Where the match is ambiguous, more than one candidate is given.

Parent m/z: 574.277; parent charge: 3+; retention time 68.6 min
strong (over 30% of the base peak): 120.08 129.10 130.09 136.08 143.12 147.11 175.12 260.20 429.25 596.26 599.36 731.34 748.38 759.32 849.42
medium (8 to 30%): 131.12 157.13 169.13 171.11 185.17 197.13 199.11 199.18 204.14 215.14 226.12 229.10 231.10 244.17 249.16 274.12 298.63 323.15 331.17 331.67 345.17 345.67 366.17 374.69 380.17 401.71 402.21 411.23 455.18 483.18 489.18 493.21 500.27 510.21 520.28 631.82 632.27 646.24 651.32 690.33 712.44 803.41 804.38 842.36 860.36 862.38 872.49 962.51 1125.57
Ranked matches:
1) IC[+57.0215]ANHYITPMMELK, 99%
Modifications: carbamidomethylation on C2
Molecular formula: C75H121N19O21S3
Backbone bonds with an ion: 11 of 13
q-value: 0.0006
From protein: Ran-specific GTPase-activating protein (RANBP1, P43487)
Position in protein: 98-111
Species: Homo sapiens
Stretches of unproven order: A3-N4, M11-E12
What each peak is:
y1 147.11
y2 260.20
y4 520.28
y5 651.32
y6 748.38
y6++ 374.69
y7 849.42
y8 962.51
y9 1125.57
y10++ 631.82
y13++ 804.38
b2 274.12
b5 596.26
b5++ 298.63
b6 759.32
b6++ 380.17
y1-H2O 129.10
y1-NH3 130.09
y6-NH3 731.34
internal ANH 323.15
internal C[+57.0215]ANH 483.18
internal PMME 489.18
Imm-Y 136.08

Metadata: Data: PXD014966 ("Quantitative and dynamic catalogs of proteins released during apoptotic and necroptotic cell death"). The sample analysed here came from Homo sapiens. Recorded for this sample: time: 7 h; method: label-free. Digestion: trypsin. Fragmented by HCD.